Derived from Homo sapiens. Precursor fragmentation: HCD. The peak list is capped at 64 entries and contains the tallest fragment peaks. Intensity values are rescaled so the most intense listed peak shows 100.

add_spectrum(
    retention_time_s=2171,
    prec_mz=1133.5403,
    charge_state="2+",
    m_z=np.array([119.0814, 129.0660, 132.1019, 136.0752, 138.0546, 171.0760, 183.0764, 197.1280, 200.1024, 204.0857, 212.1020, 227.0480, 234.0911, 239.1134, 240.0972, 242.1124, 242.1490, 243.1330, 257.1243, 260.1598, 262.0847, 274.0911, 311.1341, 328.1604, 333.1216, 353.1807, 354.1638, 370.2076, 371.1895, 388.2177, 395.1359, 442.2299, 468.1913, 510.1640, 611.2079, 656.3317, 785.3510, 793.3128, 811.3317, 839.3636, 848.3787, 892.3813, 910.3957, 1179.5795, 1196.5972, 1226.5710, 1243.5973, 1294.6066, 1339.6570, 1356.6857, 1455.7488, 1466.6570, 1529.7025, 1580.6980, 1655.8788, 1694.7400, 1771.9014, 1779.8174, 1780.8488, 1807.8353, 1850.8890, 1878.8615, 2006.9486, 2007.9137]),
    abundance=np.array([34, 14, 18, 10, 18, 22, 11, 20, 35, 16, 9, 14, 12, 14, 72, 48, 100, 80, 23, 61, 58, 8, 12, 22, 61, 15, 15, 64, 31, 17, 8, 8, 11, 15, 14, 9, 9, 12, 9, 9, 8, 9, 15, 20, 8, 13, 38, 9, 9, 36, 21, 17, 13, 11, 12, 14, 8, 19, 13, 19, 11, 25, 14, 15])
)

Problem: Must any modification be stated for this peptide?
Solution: Yes - carbamidomethylation on C2.

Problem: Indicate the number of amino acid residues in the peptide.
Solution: Peptide length = 20 residues.

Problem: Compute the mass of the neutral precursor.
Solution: The value is 2265.066 Da, the product of (m/z − 1.00728) and 2.

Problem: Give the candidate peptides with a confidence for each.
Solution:
1. TC[+57.0215]AYDSLVIRDGDNNLAQQL (secure)

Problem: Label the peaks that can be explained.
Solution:
| m/z | ion |
|---|---|
| 132.10 | y1 |
| 260.16 | y2 |
| 388.22 | y3 |
| 1243.60 | y11 |
| 1356.69 | y12 |
| 1455.75 | y13 |
| 1655.88 | y15 |
| 262.08 | b2 |
| 333.12 | b3 |
| 611.21 | b5 |
| 811.33 | b7 |
| 910.40 | b8 |
| 1179.58 | b10 |
| 1294.61 | b11 |
| 1466.66 | b13 |
| 1580.70 | b14 |
| 1694.74 | b15 |
| 1807.84 | b16 |
| 1878.86 | b17 |
| 242.15 | y2-H2O |
| 243.13 | y2-NH3 |
| 370.21 | y3-H2O |
| 371.19 | y3-NH3 |
| 442.23 | y4-NH3 |
| 1226.57 | y11-NH3 |
| 1339.66 | y12-NH3 |
| 793.31 | b7-H2O |
| 892.38 | b8-H2O |
| 839.36 | b15-NH3^2+ |
| 234.09 | a2 |
| 200.10 | internal AQ |
| 257.12 | internal QQ |
| 328.16 | internal AQQ |
| 395.14 | internal C[+57.0215]AY |
| 510.16 | internal C[+57.0215]AYD |
| 136.08 | imm(Y) |

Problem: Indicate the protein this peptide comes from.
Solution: Cubilin (CUBN, O60494), residues 2031 to 2050.

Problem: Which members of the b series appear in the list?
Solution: b2, b3, b5, b7, b8, b10, b11, b13, b14, b15, b16 and b17.

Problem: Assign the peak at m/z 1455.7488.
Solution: The ion y13 gives the peak at m/z 1455.7488; it corresponds to the last 13 residues (VIRDGDNNLAQQL), charge 1+.

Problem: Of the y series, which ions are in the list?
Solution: y1, y2, y3, y11, y12, y13 and y15.